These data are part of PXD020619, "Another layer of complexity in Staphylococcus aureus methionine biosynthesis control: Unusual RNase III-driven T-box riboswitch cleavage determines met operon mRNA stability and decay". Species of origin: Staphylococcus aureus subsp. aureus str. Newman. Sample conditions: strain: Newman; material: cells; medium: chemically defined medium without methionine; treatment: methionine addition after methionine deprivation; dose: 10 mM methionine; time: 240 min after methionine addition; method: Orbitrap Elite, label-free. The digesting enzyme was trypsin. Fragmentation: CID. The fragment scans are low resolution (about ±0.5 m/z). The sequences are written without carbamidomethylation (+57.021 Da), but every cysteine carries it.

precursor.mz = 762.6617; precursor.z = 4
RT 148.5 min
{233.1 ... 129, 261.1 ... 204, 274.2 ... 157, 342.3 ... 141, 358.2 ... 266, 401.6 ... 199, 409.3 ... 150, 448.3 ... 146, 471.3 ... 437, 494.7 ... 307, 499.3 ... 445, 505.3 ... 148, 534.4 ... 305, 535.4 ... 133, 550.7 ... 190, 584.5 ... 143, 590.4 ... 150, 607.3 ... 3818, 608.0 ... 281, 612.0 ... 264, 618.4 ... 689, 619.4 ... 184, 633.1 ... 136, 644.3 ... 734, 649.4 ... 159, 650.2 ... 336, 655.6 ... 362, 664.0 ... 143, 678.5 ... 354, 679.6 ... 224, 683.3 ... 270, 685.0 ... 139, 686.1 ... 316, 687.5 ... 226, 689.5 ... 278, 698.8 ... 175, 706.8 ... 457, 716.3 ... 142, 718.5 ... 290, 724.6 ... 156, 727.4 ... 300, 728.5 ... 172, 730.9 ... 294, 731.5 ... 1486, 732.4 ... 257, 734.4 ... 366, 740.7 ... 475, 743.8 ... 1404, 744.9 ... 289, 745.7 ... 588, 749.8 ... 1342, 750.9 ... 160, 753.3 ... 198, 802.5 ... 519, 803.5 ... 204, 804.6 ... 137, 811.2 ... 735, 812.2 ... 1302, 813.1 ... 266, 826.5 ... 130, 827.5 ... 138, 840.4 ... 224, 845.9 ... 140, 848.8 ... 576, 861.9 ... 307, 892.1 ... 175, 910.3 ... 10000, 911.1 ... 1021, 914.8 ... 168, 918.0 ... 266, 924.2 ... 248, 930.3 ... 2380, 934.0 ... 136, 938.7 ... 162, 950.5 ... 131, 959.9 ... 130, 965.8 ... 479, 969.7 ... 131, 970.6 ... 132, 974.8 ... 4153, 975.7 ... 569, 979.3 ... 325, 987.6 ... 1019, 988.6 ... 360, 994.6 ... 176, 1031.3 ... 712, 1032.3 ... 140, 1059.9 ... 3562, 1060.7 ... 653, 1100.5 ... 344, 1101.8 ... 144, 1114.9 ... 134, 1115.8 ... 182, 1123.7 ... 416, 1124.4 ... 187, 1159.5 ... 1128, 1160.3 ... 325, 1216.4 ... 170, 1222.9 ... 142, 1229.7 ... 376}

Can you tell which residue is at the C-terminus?
The residue is lysine (K).

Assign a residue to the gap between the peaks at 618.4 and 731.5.
The separation is 113.1, consistent with leucine or isoleucine (L/I) at residue mass 113.1.

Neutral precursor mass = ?
The calculation (m/z − 1.00728) × 4 returns 3046.618 Da.

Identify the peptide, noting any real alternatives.
IFDELIAQGIEPVVTLSHFEMPLHLAK [high, 99%]

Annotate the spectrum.
y16 3+ 607.3 | b5 618.4 | b5 iso1 619.4 | y6 678.5 | b6 731.5 | b6 iso1 732.4 | y20-H2O 3+ or y20-NH3 3+ 743.8 | y20 3+ 749.8 | b7 802.5 | b7 iso1 803.5 | y14 2+ 812.2 | y16 2+ 910.3 | y25 3+ 930.3 | y17 2+ 974.8 | b9 987.6 | b9 iso1 988.6 | y18 2+ 1031.3 | y19 2+ 1059.9 | y20 2+ 1123.7 | y21 2+ 1159.5 | b11 1229.7

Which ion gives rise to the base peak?
The identity of the m/z 910.3 peak is y16 2+: the last 16 residues (PVVTLSHFEMPLHLAK), charge 2+.

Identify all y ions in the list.
y6, y14, y16, y17, y18, y19, y20, y21 and y25.

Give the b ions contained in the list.
b5, b6, b7, b9 and b11.